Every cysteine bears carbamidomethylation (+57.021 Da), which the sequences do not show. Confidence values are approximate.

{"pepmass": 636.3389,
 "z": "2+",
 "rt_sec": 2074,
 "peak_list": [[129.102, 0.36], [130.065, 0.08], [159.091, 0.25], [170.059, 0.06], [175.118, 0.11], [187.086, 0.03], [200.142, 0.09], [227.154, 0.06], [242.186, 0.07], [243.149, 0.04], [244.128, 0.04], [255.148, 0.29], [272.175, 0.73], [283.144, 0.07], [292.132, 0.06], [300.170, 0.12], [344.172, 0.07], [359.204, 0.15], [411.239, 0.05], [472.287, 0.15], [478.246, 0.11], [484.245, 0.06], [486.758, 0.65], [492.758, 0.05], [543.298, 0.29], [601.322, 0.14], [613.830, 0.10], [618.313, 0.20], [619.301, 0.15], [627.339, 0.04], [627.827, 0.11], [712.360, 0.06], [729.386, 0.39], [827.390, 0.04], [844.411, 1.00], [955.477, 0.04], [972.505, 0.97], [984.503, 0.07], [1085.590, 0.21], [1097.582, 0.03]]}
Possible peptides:
- WLKDQELSPR: 0.99
Modified residues: none; Mass error: -2.9 ppm; Matched intensity: 79%; Protein match: NADH dehydrogenase [ubiquinone] 1 beta subcomplex subunit 6 (NDUFB6, O95139); Species: Homo sapiens; Observed mass: 1270.663 Da; Residues whose order the peaks leave open: none
Peaks accounted for:
159.091 → imm(W)
175.118 → y1
242.186 → internal-LK
244.128 → internal-KD
255.148 → y2-NH3
272.175 → y2
300.170 → b2
359.204 → y3
411.239 → b3-NH3
472.287 → y4
478.246 → y8-NH3^2
486.758 → y8^2
543.298 → b4
601.322 → y5
627.339 → precursor-H2O^2
627.827 → precursor-NH3^2
712.360 → y6-NH3
729.386 → y6
827.390 → y7-NH3
844.411 → y7
955.477 → y8-NH3
972.505 → y8
1085.590 → y9

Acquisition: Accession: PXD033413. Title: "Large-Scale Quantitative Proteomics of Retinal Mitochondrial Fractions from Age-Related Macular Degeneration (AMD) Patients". The sample was prepared from Homo sapiens. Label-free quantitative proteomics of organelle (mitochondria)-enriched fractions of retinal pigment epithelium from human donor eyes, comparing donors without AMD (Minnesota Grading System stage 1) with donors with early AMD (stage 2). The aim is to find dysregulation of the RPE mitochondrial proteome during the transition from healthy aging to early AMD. Experimental condition: material: retinal pigment epithelium, organelle-enriched fraction; clinical group: early AMD (Minnesota Grading System stage 2). Protein digestion was performed with trypsin. Instrument used: Orbitrap Fusion Lumos.